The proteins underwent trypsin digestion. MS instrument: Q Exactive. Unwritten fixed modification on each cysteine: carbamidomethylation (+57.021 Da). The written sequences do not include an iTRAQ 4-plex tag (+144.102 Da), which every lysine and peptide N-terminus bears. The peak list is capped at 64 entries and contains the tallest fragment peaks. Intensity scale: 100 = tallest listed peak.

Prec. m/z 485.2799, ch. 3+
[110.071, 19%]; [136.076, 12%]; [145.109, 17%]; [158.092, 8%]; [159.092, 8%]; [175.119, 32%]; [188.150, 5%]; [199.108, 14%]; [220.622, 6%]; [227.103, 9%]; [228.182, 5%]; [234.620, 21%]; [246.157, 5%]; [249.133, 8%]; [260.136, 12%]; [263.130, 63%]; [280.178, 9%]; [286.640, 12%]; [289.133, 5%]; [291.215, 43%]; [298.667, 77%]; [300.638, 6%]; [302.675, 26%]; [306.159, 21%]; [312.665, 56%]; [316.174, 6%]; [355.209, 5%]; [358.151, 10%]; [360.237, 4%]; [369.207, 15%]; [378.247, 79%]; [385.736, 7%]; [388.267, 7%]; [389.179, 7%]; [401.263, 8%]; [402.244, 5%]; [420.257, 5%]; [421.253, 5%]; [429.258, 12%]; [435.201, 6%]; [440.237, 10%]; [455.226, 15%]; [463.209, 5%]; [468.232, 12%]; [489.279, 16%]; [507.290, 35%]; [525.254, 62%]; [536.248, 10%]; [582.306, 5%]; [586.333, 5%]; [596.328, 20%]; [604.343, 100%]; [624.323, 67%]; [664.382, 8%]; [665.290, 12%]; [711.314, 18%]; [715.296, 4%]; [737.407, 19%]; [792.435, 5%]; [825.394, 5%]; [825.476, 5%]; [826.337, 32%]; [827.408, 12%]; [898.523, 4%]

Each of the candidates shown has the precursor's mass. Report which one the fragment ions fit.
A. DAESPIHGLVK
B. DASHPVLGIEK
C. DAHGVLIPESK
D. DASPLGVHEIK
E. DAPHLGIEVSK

C - DAHGVLIPESK.

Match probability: 99%
What each peak is: imm(H) 110.071, cleaved tag 145.109, internal-PE-CO 199.108, internal-PE 227.103, b(3)++ 234.620, b(1) 260.136, b(4)++ 263.130, y(1) 291.215, y(4)++ 302.675, b(5)++ 312.665, y(2)-H2O 360.237, b(6)++ 369.207, y(2) 378.247, a(3) 440.237, b(3) 468.232, y(3)-H2O 489.279, y(3) 507.290, b(4) 525.254, y(4)-H2O 586.333, a(5) 596.328, y(4) 604.343, b(5) 624.323, b(6) 737.407